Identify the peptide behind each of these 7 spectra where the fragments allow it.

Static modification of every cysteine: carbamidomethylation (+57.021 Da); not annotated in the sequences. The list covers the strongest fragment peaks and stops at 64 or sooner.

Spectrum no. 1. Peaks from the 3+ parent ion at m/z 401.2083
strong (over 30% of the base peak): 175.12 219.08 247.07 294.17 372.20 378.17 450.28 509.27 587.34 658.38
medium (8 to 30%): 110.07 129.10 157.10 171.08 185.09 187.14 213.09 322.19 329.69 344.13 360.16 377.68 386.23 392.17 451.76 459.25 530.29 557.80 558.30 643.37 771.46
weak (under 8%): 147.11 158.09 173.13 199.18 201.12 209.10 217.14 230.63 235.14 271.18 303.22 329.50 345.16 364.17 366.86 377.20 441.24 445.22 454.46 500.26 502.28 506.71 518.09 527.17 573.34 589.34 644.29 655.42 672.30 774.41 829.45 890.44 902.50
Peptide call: SPDMLAHFRK
Posterior probability: 99%
Also possible: none in contention
Modified residues: none
Mass error: -3.6 ppm
Source protein: AP-1 complex subunit gamma-1 (AP1G1, O43747)
Order not shown by the fragments: none
Interpreted peaks: 147.11 y1, 303.22 y2, 450.28 y3, 587.34 y4, 294.17 y4²⁺, 658.38 y5, 329.69 y5²⁺, 771.46 y6, 386.23 y6²⁺, 902.50 y7, 451.76 y7²⁺, 509.27 y8²⁺, 557.80 y9²⁺, 372.20 y9³⁺, 185.09 b2, 129.10 y1-H2O, 500.26 y8-H2O²⁺, 157.10 a2, 209.10 AH internal, 213.09 PD internal, 219.08 DM-CO internal, 247.07 DM internal, 322.19 LAH internal, 344.13 PDM internal, 360.16 DML internal, 110.07 H immonium

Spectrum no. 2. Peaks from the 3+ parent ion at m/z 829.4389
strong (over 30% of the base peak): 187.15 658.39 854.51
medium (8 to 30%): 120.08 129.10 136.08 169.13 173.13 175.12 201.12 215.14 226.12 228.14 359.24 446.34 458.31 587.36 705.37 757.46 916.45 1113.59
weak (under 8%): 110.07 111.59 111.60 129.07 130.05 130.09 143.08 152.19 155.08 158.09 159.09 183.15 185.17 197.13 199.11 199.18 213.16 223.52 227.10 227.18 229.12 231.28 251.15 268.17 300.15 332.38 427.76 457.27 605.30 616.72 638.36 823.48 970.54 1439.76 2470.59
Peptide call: TLSSSDTELLVLNGSDPVAEVAIR
Posterior probability: 90%
Also possible: none in contention
Modified residues: none
Mass error: +1.5 ppm
Source protein: C2 domain-containing protein 2 (C2CD2, Q9Y426)
Order not shown by the fragments: T1-L2, S3-N13, G14-D16, A22-I23
Interpreted peaks: 175.12 y1, 359.24 y3, 458.31 y4, 587.36 y5, 658.39 y6, 757.46 y7, 854.51 y8, 427.76 y8²⁺, 1113.59 y11, 215.14 b2, 158.09 y1-NH3, 197.13 b2-H2O, 187.15 a2, 173.13 LS-CO internal, 185.17 LV-CO internal, 199.18 LL-CO internal, 201.12 LS internal, 213.16 LV internal, 227.18 LL internal, 228.14 LN internal, 229.12 EV internal, 268.17 PVA internal, 300.15 VAE internal

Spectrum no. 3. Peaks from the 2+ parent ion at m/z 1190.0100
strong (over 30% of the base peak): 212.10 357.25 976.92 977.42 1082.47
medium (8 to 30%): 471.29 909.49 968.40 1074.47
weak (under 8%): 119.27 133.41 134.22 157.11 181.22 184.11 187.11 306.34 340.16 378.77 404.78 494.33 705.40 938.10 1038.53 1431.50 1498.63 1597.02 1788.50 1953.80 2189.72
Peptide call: DVPNPNQDDDDDEGFSFNPLK with an M+1 precursor
Posterior probability: 55%
Also possible: DVPNPN[Deamidated]QDDDDDEGFSFNPLK (20%); DVPNPNQ[Deamidated]DDDDDEGFSFNPLK (10%)
Source protein: Nuclear cap-binding protein subunit 1 (NCBP1, Q09161)
Interpreted peaks under the best match: 357.25 y3, 471.29 y4, 705.40 y6, 909.49 y8, 1038.53 y9, 1498.63 y13, 976.92 y17²⁺, 1082.47 y19²⁺, 968.40 y17-NH3²⁺, 187.11 a2, 184.11 PN-CO internal, 212.10 PN internal, 340.16 PNQ internal, 977.42 y17²⁺ iso1

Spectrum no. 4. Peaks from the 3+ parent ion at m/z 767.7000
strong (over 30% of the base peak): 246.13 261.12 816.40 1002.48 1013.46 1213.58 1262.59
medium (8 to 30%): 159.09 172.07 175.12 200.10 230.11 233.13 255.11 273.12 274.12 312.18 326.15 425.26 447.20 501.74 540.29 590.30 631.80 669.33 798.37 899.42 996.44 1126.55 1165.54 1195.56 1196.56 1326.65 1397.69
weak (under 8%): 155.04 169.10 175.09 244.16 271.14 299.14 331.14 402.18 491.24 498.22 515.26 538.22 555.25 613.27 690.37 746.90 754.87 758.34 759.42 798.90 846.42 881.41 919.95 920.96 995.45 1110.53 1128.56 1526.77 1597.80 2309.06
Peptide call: GNTATQMAQALSLNTEEDIHR with an M+1 precursor
Posterior probability: 90%
Also possible: none in contention
Modified residues: none
Source protein: Serpin B9 (SERPINB9, P50453)
Order not shown by the fragments: G1-N2, A4-M7, A8-Q9
Interpreted peaks: 175.12 y1, 312.18 y2, 425.26 y3, 540.29 y4, 669.33 y5, 798.37 y6, 899.42 y7, 1013.46 y8, 1126.55 y9, 1213.58 y10, 1326.65 y11, 1397.69 y12, 798.90 y14²⁺, 172.07 b2, 273.12 b3, 881.41 y7-H2O, 995.45 y8-H2O, 996.44 y8-NH3, 1195.56 y10-H2O, 1196.56 y10-NH3, 754.87 y13-NH3²⁺, 919.95 y16-NH3²⁺, 155.04 b2-NH3, 255.11 b3-H2O, 326.15 b4-H2O, 555.25 b6-H2O, 200.10 AQ internal, 230.11 TQ internal, 271.14 AQA internal, 331.14 QMA internal, 402.18 MAQA internal

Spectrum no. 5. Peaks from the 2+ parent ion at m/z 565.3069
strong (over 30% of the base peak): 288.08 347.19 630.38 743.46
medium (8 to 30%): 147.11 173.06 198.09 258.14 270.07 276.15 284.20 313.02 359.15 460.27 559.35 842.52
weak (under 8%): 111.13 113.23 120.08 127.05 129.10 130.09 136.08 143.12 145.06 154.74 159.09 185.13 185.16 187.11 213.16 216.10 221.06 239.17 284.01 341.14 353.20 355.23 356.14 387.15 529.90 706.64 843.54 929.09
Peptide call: DGDVLAVIAEK
Posterior probability: 99%
Also possible: none in contention
Modified residues: none
Mass error: -3.0 ppm
Source protein: WD repeat-containing protein 19 (WDR19, Q8NEZ3)
Order not shown by the fragments: D1-G2
Interpreted peaks: 147.11 y1, 276.15 y2, 347.19 y3, 460.27 y4, 559.35 y5, 630.38 y6, 743.46 y7, 842.52 y8, 173.06 b2, 288.08 b3, 387.15 b4, 129.10 y1-H2O, 130.09 y1-NH3, 258.14 y2-H2O, 270.07 b3-H2O, 145.06 a2, 359.15 a4, 185.13 LA internal, 185.16 VL-CO internal, 213.16 VL internal, 284.20 VLA internal, 355.23 AVIA internal

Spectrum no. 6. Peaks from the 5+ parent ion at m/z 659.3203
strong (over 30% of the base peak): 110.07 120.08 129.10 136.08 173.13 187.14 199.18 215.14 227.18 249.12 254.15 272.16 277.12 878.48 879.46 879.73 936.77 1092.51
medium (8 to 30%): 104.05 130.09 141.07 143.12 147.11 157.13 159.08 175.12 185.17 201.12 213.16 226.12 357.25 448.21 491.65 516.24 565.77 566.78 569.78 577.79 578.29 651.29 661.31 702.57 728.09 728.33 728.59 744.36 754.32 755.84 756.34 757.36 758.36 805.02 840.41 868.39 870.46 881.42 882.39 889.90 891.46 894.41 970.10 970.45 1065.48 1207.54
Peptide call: ASLLTGLPQHQN[Deamidated]GMYGLHQDVHHFNSFDK
Posterior probability: 70%
Also possible: ASLLTGLPQ[Deamidated]HQNGMYGLHQDVHHFNSFDK (5%); ASLLTGLPQHQ[Deamidated]NGMYGLHQDVHHFNSFDK (5%); ASLLTGLPQHQNGMYGLHQ[Deamidated]DVHHFNSFDK (5%)
Source protein: N-sulphoglucosamine sulphohydrolase (SGSH, P51688)
Interpreted peaks under the best match: 147.11 y1, 757.36 y6, 894.41 y7, 516.24 y8²⁺, 565.77 y9²⁺, 755.84 y12²⁺, 879.73 y22³⁺, 970.10 y25³⁺, 159.08 b2, 272.16 b3, 129.10 y1-H2O, 130.09 y1-NH3, 141.07 b2-H2O, 254.15 b3-H2O, 104.05 M immonium, 110.07 H immonium, 120.08 F immonium, 136.08 Y immonium, 756.34 y12²⁺ iso1, 970.45 y25³⁺ iso1

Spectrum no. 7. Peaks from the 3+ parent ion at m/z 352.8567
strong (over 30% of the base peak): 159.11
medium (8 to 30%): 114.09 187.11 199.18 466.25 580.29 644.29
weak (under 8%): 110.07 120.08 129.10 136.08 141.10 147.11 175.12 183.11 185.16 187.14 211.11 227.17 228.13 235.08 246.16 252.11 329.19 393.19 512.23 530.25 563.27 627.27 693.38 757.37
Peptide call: SVILNHM[Oxidation]AR
Posterior probability: 99%
Also possible: none in contention
Modified residues: oxidation on M7
Mass error: -6.0 ppm
Source protein: Zinc finger protein 277 (ZNF277, Q9NRM2)
Order not shown by the fragments: S1-V2
Interpreted peaks: 175.12 y1, 246.16 y2, 393.19 y3, 530.25 y4, 644.29 y5, 757.37 y6, 187.11 b2, 329.19 y3-CH4SO, 466.25 y4-CH4SO, 580.29 y5-CH4SO, 627.27 y5-NH3, 693.38 y6-CH4SO, 159.11 a2, 199.18 IL-CO internal, 227.17 IL internal, 228.13 LN internal, 252.11 NH internal, 110.07 H immonium

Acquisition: Biological source: Homo sapiens. The enzyme used for digestion was trypsin. Fragmented by HCD.